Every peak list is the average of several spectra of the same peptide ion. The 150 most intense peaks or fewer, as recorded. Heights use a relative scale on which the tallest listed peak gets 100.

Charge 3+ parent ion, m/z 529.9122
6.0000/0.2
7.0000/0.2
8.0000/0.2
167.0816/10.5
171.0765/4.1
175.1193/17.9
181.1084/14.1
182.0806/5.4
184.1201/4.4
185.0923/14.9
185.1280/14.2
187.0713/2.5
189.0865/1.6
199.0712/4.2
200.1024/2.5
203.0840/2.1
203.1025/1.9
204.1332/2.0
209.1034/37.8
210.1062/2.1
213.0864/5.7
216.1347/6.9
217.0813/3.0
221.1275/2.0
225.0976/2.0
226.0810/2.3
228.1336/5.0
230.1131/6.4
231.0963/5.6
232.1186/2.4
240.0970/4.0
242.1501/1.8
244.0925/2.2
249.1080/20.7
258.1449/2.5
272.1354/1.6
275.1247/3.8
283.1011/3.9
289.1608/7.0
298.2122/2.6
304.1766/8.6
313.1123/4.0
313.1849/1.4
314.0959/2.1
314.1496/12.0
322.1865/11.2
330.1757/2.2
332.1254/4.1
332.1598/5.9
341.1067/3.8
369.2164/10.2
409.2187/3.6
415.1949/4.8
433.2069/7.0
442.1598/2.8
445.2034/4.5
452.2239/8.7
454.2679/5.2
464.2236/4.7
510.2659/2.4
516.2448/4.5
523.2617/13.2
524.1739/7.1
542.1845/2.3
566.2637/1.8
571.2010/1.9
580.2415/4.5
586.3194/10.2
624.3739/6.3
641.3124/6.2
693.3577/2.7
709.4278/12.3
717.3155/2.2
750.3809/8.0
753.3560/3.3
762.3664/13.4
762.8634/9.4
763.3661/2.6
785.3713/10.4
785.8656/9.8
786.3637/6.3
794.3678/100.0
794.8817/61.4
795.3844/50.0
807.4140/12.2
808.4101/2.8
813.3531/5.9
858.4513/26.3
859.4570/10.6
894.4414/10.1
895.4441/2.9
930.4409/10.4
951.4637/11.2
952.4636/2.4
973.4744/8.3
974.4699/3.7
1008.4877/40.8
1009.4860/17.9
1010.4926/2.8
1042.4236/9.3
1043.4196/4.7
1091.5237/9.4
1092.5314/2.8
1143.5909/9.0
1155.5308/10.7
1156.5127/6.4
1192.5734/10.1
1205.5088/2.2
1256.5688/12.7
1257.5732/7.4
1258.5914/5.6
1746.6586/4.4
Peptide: PSFTM(ox)GGSGGGIAYNR
Assignment confidence: confident
Elemental formula: C67H102N20O23S; Calculated monoisotopic mass: 1586.7147 Da; Cleavages seen: 13 of 15; Source protein: Carbamoyl phosphate synthase large chain (carB, P00968); Organism: Escherichia coli
What each peak is:
precursor(2+) 794.3678
precursor(2+) isotope 794.8817
precursor(2+) 2nd isotope 795.3844
y11 1008.4877
y1 175.1193
y11 isotope 1009.4860
b2 185.0923
y4 523.2617
y13 1256.5688
y8 807.4140
b3-18 314.1496
y10 951.4637
y12 1155.5308
b2-18 167.0816
y13-64 1192.5734
y9 894.4414
y12-64 1091.5237
y3 452.2239
y7 750.3809
y13 isotope 1257.5732
b4 433.2069
y2 289.1608
b3 332.1598
y13 2nd isotope 1258.5914
int GGI 228.1336
b4-18 415.1949
b5-64 516.2448
b5 580.2415
y9 isotope 895.4441
y12-64 isotope 1092.5314
y8 isotope 808.4101
y11 2nd isotope 1010.4926
y6 693.3577
y10 isotope 952.4636
b8-64 717.3155
int GIA 242.1501
y2-17 272.1354

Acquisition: The material is from Escherichia coli. Ion dissociation was performed by HCD.